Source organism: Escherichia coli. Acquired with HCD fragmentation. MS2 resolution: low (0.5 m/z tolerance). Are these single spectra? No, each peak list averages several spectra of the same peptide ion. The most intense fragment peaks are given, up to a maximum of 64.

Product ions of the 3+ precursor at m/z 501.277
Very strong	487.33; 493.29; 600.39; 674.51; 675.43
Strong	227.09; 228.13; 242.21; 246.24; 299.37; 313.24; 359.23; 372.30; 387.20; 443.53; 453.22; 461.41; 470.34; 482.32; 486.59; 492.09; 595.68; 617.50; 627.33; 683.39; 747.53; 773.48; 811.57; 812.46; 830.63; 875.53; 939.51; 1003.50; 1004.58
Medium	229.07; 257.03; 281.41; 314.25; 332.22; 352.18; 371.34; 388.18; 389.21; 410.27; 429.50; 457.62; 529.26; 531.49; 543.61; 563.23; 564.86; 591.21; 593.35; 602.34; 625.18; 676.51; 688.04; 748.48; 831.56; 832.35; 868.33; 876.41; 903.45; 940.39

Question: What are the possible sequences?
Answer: GALASVQQM(+15.99)IQLAR
P(correct): 0.99

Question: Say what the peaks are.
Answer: 228.13 (y(2)-H2O), 242.21 (b(3)), 246.24 (y(2)), 313.24 (b(4)), 359.23 (y(3)), 372.30 (a(5)), 470.34 (y(4)-NH3), 487.33 (y(4)), 595.68 (y(10)²⁺), 600.39 (y(5)), 627.33 (b(7)), 747.53 (y(6)), 748.48 (y(6) isotope), 875.53 (y(7)), 876.41 (y(7) isotope), 1003.50 (y(8))

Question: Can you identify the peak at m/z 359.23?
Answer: mz=359.23; ion=y(3); description=the last 3 residues (LAR), charge 1+

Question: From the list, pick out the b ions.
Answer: b3, b4 and b7.